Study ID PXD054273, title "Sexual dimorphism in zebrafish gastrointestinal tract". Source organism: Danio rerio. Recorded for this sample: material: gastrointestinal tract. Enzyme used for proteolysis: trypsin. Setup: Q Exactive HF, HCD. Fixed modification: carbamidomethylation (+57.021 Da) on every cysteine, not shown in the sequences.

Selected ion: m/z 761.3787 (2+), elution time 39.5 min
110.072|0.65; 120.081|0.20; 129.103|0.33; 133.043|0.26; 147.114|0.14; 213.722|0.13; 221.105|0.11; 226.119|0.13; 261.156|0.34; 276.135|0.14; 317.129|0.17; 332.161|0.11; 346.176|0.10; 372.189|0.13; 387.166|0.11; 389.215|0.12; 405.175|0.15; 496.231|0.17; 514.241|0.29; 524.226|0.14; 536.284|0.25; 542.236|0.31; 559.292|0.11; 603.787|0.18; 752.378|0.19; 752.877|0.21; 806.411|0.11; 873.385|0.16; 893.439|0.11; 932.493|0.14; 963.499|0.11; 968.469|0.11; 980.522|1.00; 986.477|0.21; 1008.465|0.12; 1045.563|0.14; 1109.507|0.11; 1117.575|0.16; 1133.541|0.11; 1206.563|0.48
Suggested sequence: EFQHPAYIFQNK
P(correct): 99%
PTMs: none | Mass error: +1.1 ppm | Explained intensity: 70% | Bond coverage: 7 of 11 | Protein: Uncharacterized protein ces2b (ces2b, A0A8M9PZ17) | Residues: 961-972 | Organism: Danio rerio | Precursor neutral mass: 1520.743 Da | Termini: one end was not made by the enzyme
Fragment ions: 147.114 y1 | 261.156 y2 | 389.215 y3 | 536.284 y4 | 980.522 y8 | 1117.575 y9 | 559.292 y9^2 | 405.175 b3 | 542.236 b4 | 873.385 b7 | 986.477 b8 | 1133.541 b9 | 129.103 y1-H2O | 372.189 y3-NH3 | 963.499 y8-NH3 | 387.166 b3-H2O | 524.226 b4-H2O | 968.469 b8-H2O | 514.241 a4 | 752.378 parent-H2O^2 | 276.135 internal-FQ | 332.161 internal-PAY | 110.072 imm(H) | 120.081 imm(F) | 752.877 parent-H2O^2 iso1